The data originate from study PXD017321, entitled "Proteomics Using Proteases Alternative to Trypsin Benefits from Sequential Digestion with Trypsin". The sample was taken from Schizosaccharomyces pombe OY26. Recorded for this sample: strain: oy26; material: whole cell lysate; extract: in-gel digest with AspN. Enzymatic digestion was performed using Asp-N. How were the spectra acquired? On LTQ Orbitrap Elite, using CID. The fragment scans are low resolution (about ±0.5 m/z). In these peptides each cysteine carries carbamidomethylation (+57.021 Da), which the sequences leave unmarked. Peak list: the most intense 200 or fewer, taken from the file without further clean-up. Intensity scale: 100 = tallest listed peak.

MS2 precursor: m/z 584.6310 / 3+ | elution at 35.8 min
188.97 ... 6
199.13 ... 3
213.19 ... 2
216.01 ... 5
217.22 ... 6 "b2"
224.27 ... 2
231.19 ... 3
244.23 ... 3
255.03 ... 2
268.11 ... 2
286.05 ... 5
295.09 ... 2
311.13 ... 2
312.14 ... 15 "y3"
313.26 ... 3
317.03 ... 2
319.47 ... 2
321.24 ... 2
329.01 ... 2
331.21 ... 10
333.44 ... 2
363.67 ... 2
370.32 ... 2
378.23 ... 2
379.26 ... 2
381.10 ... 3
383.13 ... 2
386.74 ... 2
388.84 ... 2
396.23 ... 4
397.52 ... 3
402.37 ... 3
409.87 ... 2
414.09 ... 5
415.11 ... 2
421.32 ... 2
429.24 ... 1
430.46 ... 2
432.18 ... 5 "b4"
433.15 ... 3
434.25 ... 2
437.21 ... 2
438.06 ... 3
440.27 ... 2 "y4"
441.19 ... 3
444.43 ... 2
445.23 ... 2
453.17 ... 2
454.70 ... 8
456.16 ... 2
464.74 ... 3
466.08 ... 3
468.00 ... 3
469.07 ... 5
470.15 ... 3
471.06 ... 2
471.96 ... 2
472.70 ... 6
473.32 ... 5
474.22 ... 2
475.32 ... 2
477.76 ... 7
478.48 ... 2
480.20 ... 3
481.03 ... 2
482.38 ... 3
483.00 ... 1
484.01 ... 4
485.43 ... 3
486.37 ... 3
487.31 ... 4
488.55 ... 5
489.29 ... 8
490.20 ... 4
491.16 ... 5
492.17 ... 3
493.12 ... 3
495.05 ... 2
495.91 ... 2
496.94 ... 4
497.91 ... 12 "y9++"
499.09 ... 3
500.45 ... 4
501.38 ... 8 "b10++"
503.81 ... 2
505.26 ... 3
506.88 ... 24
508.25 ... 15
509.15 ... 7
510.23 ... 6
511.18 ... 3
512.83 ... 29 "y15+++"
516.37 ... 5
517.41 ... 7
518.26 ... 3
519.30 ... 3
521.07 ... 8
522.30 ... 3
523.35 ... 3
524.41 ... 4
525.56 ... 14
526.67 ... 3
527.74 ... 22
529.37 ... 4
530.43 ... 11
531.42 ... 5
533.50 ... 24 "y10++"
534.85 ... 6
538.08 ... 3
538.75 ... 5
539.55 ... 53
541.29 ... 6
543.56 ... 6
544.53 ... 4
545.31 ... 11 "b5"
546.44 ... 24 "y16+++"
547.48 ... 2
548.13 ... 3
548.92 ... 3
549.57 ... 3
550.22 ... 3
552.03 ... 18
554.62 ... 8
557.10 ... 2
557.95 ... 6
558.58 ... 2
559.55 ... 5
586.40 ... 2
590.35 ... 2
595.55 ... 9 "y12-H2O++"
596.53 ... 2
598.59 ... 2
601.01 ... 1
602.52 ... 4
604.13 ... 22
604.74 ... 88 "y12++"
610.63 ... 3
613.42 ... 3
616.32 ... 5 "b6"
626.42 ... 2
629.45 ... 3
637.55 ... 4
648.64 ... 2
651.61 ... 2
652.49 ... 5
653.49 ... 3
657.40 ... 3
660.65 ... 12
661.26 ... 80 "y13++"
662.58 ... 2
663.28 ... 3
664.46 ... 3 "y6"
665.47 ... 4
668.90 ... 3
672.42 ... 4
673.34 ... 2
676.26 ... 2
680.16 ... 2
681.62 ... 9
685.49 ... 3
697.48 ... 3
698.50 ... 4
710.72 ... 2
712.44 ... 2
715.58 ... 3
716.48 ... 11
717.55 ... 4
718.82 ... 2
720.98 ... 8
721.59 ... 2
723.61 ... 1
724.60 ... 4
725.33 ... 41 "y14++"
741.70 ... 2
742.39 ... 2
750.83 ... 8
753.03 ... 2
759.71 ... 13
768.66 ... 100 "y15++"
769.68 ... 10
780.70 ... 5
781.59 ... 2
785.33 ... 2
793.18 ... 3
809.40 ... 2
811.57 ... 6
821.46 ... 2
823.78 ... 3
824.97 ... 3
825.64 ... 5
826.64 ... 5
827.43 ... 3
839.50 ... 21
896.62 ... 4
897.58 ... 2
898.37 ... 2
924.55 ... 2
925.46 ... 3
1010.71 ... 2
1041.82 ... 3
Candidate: DTSQLAAASRSHSKHGV, 99%
Modifications: none | Calculated monoisotopic mass: 1750.8711 Da | Error: +0.1 ppm | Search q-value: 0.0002 | Organism: Schizosaccharomyces pombe | Measured neutral mass: 1750.871 Da | Stretches of unproven order: S9-R10, H12-S13, H15-V17